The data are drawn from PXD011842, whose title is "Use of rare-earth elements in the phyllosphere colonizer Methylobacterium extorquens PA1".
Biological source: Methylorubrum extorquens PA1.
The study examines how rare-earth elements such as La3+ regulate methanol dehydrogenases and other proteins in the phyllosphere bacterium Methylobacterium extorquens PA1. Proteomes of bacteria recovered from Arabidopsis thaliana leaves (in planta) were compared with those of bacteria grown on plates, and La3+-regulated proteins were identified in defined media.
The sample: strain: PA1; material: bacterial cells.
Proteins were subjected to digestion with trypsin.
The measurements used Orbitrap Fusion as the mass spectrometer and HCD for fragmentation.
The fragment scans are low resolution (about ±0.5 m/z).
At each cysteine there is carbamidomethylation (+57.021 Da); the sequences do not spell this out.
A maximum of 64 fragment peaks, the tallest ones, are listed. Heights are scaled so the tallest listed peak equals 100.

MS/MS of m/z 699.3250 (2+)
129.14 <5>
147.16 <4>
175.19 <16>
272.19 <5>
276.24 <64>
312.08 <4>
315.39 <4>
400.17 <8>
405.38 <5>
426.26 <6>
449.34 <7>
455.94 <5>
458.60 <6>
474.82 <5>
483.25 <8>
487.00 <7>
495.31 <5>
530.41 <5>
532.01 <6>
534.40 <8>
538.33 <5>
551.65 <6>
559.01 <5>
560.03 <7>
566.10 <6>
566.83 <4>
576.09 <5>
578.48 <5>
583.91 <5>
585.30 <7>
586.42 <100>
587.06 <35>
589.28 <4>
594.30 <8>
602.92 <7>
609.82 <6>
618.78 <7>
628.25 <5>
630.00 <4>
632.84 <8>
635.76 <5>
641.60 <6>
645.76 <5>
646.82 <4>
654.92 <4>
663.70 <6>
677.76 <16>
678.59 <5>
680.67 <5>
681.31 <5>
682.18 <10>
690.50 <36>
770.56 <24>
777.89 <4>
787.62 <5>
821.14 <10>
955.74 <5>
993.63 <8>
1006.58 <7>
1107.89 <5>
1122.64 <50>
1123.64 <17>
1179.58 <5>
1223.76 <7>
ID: (pyro)-QDAQGQPREETR (confident)
Chemical formula: C55H88N20O23; Mass error: +1.7 ppm; Share of listed intensity explained: 49%; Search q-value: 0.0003; From protein: GTPase Era (era, A0A1P8QUH7); Position in protein: 21-32; Residues whose order the peaks leave open: Q1-D2, A3-Q4, P7-R8
Ions assigned:
175.19  y1
276.24  y2
405.38  y3
426.26  b4
483.25  b5
487.00  y8++
534.40  y4
586.42  y10++
594.30  b6-NH3
770.56  y6-NH3
787.62  y6
993.63  b9
1122.64  b10
1123.64  b10 M+1
1223.76  b11